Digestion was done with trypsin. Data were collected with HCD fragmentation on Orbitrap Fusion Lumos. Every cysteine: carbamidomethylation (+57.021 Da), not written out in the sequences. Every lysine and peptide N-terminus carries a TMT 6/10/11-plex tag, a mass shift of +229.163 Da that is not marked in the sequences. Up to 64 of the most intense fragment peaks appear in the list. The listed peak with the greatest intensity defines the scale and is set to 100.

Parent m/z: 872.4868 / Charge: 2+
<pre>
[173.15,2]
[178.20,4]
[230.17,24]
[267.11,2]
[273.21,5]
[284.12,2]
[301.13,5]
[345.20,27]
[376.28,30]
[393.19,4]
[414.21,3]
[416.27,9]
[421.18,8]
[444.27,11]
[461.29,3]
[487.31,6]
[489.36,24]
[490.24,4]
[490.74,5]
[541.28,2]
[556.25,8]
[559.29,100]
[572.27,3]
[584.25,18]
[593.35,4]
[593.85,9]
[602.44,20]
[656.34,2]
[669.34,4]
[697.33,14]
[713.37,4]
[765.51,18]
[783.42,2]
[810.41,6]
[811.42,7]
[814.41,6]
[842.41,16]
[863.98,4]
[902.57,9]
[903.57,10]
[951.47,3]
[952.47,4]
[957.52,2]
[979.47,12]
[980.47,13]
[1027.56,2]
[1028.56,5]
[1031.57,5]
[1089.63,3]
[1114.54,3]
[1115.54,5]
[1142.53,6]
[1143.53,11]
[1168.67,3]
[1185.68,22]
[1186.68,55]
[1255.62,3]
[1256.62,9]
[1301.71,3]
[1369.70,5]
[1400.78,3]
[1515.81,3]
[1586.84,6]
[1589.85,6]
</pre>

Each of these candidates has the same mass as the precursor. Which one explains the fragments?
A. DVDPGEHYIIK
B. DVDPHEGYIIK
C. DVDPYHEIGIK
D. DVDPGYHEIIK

A
Matched fragment ions of the b and y series: 17 for A, 14 for B, 9 for C and 12 for D.

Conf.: almost certain, 99%
Peaks accounted for: y1 +K = 376.28; y2 +I = 489.36; y3 +I = 602.44; y4 +Y = 765.51; y5 +H = 902.57; y8 +PGE = 1185.68; y8²⁺ = 593.35; b1 +D = 345.20; b2 +V = 444.27; b3 +D = 559.29; b4 +P = 656.34; b5 +G = 713.37; b6 +E = 842.41; b7 +H = 979.47; b7²⁺ = 490.24; b8 +Y = 1142.53; b9 +I = 1255.62; b3-H2O = 541.28; a2 = 416.27; a6 = 814.41; a7 = 951.47; a8 = 1114.54; int(EH) = 267.11; int(PGE) = 284.12; int(HY) = 301.13; int(HYI) = 414.21; int(PGEH) = 421.18; int(PGEHY) = 584.25; int(PGEHYI) = 697.33; tag ion = 230.17; b7²⁺ isotope = 490.74; b7 isotope = 980.47